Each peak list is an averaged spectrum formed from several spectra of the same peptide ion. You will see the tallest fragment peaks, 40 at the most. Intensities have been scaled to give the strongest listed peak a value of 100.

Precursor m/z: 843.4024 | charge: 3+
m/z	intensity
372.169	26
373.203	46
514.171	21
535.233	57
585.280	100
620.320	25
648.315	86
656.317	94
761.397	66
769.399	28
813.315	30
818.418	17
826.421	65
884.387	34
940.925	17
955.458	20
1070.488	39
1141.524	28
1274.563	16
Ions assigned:
m/z 373.20: y3 +PEK
m/z 585.28: y5 +PD
m/z 656.32: y6 +A
m/z 769.40: y7 +L
m/z 826.42: y8 +G
m/z 955.46: y9 +E
m/z 1070.49: y10 +D
m/z 1141.52: y11 +A
m/z 884.39: y17++
m/z 940.93: y18++ +I
m/z 372.17: b3 +IEE
m/z 535.23: b4 +Y
m/z 648.32: b5 +I
m/z 761.40: b6 +I
m/z 818.42: b7 +G
m/z 1274.56: b11
m/z 620.32: a5
Assignment: IEEYIIGPDDELADEGLAPDPEK
Confidence: firm, 99%
Modifications: none | Calculated monoisotopic mass: 2527.1854 Da | Explained intensity: 94% | Cleavages seen: 14 of 22 | Order not fixed by the main ion series: I1-E3, P8-E11, P19-D20, P21-K23

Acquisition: Taxonomy: Zea mays. For these spectra the fragmentation method was CID.